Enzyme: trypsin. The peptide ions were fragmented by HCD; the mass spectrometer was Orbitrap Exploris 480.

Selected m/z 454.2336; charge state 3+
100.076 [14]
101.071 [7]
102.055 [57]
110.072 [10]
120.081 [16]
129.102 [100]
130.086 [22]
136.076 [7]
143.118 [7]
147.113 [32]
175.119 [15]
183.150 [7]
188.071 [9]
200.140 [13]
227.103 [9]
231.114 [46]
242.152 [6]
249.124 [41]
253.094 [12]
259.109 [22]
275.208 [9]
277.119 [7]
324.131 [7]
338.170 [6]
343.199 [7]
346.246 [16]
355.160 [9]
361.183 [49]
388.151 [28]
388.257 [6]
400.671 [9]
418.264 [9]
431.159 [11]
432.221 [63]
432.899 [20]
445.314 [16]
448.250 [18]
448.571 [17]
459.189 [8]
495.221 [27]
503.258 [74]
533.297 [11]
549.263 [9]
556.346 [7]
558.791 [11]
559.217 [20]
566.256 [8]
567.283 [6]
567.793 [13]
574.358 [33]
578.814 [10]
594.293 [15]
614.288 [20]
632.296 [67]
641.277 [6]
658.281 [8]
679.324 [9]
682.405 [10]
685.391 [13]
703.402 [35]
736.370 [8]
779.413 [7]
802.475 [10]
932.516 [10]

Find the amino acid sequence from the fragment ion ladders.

The 3+ precursor ion, m/z 454.2336, has neutral mass 1359.679 Da.

We read the y series from the C-terminus, starting from water plus a proton (19.018):
y1 147.113: +128.095 = K
y2 275.208: +128.095 = K
y3 346.246: +71.038 = A
y4 445.314: +99.068 = V
y5 574.358: +129.044 = E
y6 703.402: +129.044 = E
y7 802.475: +99.073 = V
From the final y ion to the full peptide (MH+): 558.21 = residues not identified by this step

We read the b series from the N-terminus, starting from a proton (1.007):
b? 431.159: +430.152 = residues not identified by this step
b? 559.217: +128.058 = Q
b? 658.281: +99.064 = V

So far the sequence reads <430.152>QVEEVAKK, with masses in place of the unread parts.

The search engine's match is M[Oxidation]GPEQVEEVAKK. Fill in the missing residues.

430.152 Da is M[Oxidation]GPE, whose residues add up to 430.152.
Calculated mass 1359.670 Da; observed 1359.679 Da.

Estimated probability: 99%
Annotation:
| m/z | ion |
|---|---|
| 101.071 | Q immonium |
| 102.055 | E immonium |
| 129.102 | y1-H2O |
| 130.086 | y1-NH3 |
| 147.113 | y1 |
| 275.208 | y2 |
| 343.199 | y6-H2O++ |
| 346.246 | y3 |
| 355.160 | internal PEQ |
| 431.159 | b4 |
| 432.899 | p-CH4SO+++ |
| 445.314 | y4 |
| 495.221 | b5-CH4SO |
| 556.346 | y5-H2O |
| 559.217 | b5 |
| 574.358 | y5 |
| 578.814 | y10++ |
| 594.293 | b6-CH4SO |
| 658.281 | b6 |
| 685.391 | y6-H2O |
| 703.402 | y6 |
| 802.475 | y7 |